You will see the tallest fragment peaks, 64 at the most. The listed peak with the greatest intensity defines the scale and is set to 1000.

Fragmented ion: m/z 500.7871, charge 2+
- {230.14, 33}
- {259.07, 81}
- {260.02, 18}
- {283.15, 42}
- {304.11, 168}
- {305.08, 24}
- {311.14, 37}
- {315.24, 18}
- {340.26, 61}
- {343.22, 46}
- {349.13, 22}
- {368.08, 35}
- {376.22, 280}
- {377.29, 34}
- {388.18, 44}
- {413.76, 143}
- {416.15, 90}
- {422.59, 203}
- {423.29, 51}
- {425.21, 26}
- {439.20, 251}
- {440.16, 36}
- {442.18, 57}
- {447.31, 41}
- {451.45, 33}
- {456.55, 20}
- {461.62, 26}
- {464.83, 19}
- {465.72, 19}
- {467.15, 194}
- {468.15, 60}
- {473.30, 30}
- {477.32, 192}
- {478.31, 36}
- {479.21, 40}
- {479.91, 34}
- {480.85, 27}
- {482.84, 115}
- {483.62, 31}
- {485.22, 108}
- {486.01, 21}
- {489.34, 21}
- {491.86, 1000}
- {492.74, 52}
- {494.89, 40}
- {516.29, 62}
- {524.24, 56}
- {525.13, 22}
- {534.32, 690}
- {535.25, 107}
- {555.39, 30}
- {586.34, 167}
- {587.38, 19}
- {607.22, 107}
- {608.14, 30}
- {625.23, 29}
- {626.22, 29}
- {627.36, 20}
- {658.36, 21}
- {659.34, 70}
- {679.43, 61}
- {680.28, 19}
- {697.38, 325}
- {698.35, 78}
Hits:
1) VGFYGTK[+229.1629], probability 0.99
PTMs: a TMT 6/10/11-plex tag on K7; Mass error: +0.4 ppm; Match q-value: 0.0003; From protein: Dedicator of cytokinesis protein 7 (DOCK7, Q96N67); Observed mass: 999.560 Da
Peaks accounted for: 304.11 is b3+; 376.22 is y1+; 377.29 is y1+ isotope; 413.76 is y5-H2O++; 439.20 is a4+; 467.15 is b4+; 468.15 is b4+ isotope; 477.32 is y2+; 478.31 is y2+ isotope; 491.86 is precursor-H2O++; 516.29 is y3-H2O+; 524.24 is b5+; 525.13 is b5+ isotope; 534.32 is y3+; 535.25 is y3+ isotope; 607.22 is b6-H2O+; 608.14 is b6-H2O+ isotope; 625.23 is b6+; 679.43 is y4-H2O+; 697.38 is y4+; 698.35 is y4+ isotope

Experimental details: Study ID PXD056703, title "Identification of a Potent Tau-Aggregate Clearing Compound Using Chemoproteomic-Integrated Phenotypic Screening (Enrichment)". The sample was prepared from Homo sapiens. Experimental condition: strain: SH-SY5Y; material: cell lysate; extract: streptavidin enrichment of probe-labelled proteins. Digest: trypsin. Instrument: Orbitrap Fusion Lumos; fragmentation: CID. The fragment scans are low resolution (about ±0.5 m/z).